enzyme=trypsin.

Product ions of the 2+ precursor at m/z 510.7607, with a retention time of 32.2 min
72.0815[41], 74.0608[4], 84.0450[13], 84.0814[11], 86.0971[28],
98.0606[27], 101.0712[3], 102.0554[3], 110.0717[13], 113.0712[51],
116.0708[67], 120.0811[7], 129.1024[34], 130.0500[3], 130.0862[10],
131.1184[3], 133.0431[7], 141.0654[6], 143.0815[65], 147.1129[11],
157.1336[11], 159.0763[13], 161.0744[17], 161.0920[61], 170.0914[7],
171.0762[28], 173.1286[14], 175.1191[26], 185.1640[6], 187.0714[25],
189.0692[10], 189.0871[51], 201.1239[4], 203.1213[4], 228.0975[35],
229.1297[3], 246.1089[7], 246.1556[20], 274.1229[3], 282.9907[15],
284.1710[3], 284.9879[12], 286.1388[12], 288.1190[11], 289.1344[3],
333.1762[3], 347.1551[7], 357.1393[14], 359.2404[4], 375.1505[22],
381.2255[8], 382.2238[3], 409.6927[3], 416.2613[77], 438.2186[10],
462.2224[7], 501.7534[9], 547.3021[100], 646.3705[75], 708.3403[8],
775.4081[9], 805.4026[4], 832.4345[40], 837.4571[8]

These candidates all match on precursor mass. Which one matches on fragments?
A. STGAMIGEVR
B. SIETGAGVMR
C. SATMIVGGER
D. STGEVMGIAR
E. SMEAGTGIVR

Option: D; peptide: STGEVMGIAR. b and y ions matched: 5 for A, 2 for B, 2 for C, 11 for D and 1 for E.

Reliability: 99%
Assigned peaks:
72.0815	imm V
74.0608	imm T
84.0450	imm E-H2O
86.0971	imm L/I
102.0554	imm E
141.0654	TG-H2O internal
159.0763	TG internal
161.0744	MG-CO internal
161.0920	a2
171.0762	b2-H2O
175.1191	y1
187.0714	GE internal
189.0692	MG internal
189.0871	b2
228.0975	b3-H2O
229.1297	y2-NH3
246.1089	b3
246.1556	y2
286.1388	GEV internal
288.1190	TGE internal
347.1551	a4
357.1393	b4-H2O
359.2404	y3
375.1505	b4
416.2613	y4
501.7534	prec-H2O^2
547.3021	y5
646.3705	y6
775.4081	y7
832.4345	y8